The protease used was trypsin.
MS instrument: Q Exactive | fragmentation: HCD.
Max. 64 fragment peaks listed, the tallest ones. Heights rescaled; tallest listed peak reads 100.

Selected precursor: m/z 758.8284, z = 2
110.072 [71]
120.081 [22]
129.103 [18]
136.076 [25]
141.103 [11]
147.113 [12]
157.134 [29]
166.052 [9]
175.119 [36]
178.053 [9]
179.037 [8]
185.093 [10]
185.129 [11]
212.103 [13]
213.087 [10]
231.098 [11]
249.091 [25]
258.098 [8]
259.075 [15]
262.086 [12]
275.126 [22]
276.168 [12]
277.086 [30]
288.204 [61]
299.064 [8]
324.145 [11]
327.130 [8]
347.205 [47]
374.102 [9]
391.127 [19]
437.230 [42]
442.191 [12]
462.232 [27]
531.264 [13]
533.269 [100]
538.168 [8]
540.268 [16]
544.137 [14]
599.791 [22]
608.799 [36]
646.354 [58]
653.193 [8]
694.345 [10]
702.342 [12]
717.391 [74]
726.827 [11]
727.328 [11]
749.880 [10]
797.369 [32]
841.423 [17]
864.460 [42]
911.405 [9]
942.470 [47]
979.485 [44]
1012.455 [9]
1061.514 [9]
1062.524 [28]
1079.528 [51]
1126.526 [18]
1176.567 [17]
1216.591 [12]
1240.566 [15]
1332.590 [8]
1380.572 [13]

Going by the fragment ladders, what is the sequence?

Precursor record: m/z 758.8284 | charge 2+ | neutral mass 1515.642 Da.

For the y series, read from the C-terminus and start from water plus a proton (19.018):
y1 175.119: +156.101 = R
y2 276.168: +101.049 = T
y3 347.205: +71.037 = A
y4 462.232: +115.027 = D
y5 533.269: +71.037 = A
y6 646.354: +113.085 = L/I
y7 717.391: +71.037 = A
y8 864.460: +147.069 = F
y9 979.485: +115.025 = D
y10 1126.526: +147.041 = M(+15.99)
y11 1240.566: +114.040 = N
Remaining mass between the last y ion and MH+: 276.08 = a mass that would fit E + M(+15.99)

b-ion series, N-terminus onward, starting at 1.007 (a proton):
b2 277.086: +276.079 = a mass that would fit E + M(+15.99)
b3 391.127: +114.041 = N
b4 538.168: +147.041 = M(+15.99)
b5 653.193: +115.025 = D

Combined: (276.079 Da)NM(ox)DFALADATR. These steps give only the mass of each gap. Each L may be isoleucine.

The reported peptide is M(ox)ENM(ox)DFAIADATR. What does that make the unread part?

- M(ox)E: calculated 276.078, observed 276.079
Calculated mass 1515.633 Da; observed 1515.642 Da.

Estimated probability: 99%
Fragment annotation: y5 (533.269) | y7 (717.391) | y6 (646.354) | y3 (347.205) | y9 (979.485) | y8 (864.460) | y1 (175.119) | b2 (277.086) | internal-AI-CO (157.134) | y10-CH4SO (1062.524) | y4 (462.232) | a2 (249.091) | imm. F (120.081) | b3 (391.127) | y10 (1126.526) | y11-CH4SO (1176.567) | y11 (1240.566) | b2-H2O (259.075) | y2 (276.168) | internal-NM(ox) (262.086) | p-CH4SO++ isotope (727.328) | internal-AI (185.129) | p-CH4SO++ (726.827) | b2-CH4SO (213.087) | b3-NH3 (374.102) | b3-CH4SO (327.130) | b5 (653.193) | b4 (538.168)